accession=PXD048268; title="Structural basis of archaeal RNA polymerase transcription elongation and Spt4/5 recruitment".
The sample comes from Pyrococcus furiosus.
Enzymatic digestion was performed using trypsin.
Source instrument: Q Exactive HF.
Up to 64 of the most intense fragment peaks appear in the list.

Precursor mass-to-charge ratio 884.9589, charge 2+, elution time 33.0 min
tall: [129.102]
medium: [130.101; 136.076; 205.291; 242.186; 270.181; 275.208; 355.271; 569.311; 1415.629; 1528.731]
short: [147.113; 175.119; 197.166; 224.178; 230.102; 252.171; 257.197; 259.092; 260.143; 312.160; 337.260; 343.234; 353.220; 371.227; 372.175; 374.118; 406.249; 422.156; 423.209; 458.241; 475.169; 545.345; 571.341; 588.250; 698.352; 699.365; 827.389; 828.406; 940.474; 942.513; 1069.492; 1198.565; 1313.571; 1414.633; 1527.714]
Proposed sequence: IKLTDEEIEEYMKK - 99%
Precursor mass error: +3.8 ppm; Explained intensity: 74%; Bond coverage: 12 of 13; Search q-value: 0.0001
Matched peaks: 147.113 y1 | 275.208 y2 | 406.249 y3 | 569.311 y4 | 698.352 y5 | 827.389 y6 | 940.474 y7 | 1198.565 y9 | 1313.571 y10 | 1414.633 y11 | 1527.714 y12 | 828.406 y13++ | 242.186 b2 | 355.271 b3 | 571.341 b5 | 942.513 b8 | 129.102 y1-H2O | 257.197 y2-H2O | 224.178 b2-H2O | 337.260 b3-H2O | 343.234 internal-KLT | 372.175 internal-EEI | 374.118 internal-DEE | 422.156 internal-EEY | 475.169 internal-TDEE | 136.076 imm(Y) | 1415.629 y11 isotope